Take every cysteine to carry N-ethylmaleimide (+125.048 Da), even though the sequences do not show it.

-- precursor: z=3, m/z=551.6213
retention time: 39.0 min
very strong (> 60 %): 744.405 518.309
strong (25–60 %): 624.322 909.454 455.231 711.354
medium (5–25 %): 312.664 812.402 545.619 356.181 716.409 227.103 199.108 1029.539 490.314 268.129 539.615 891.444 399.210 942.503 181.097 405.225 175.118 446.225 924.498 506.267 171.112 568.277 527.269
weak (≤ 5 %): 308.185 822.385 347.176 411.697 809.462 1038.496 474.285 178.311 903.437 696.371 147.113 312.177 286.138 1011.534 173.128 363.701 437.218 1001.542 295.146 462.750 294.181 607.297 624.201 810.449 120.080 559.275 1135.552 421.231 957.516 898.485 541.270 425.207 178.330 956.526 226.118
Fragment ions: 120.080 = immonium F | 171.112 = int(PT-CO) | 175.118 = y1 | 181.097 = int(PT-H2O) | 199.108 = int(PT) | 226.118 = int(PQ) | 227.103 = int(PE) | 268.129 = int(PTS-H2O) | 286.138 = int(PTS) | 308.185 = b5++ | 312.177 = y2 | 312.664 = y5++ | 347.176 = y6-H2O++ | 356.181 = y6++ | 363.701 = b6-H2O++ | 399.210 = y3 | 405.225 = b3 | 421.231 = b7++ | 425.207 = int(PEPT) | 446.225 = y8-H2O++ | 455.231 = y8++ | 462.750 = b8-H2O++ | 490.314 = a4 | 506.267 = b9-H2O++ | 518.309 = b4 | 527.269 = y4 | 545.619 = prec-H2O+++ | 559.275 = y10-H2O++ | 568.277 = y10++ | 607.297 = y5-NH3 | 624.322 = y5 | 711.354 = y6 | 716.409 = a6 | 744.405 = b6 | 812.402 = y7 | 891.444 = y8-H2O | 909.454 = y8 | 924.498 = b8-H2O | 942.503 = b8 | 1001.542 = a9 | 1011.534 = b9-H2O | 1029.539 = b9 | 1038.496 = y9 | 1135.552 = y10
Sequences that fit:
  RFTIPEPTSPQSHR, almost certain
Formula: C72H113N23O22
Theoretical neutral mass: 1651.8431 Da
Mass error: -0.6 ppm
Residues the ladder does not order: R1-T3

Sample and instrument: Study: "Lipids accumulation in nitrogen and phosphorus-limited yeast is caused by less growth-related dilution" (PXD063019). Species in the dataset: Yarrowia lipolytica and Rhodotorula toruloides. The sample: strain: IFO0880; material: cells; method: label-free data-dependent acquisition, Orbitrap Fusion Lumos. Protease for the digest: trypsin. Fragmentation = HCD.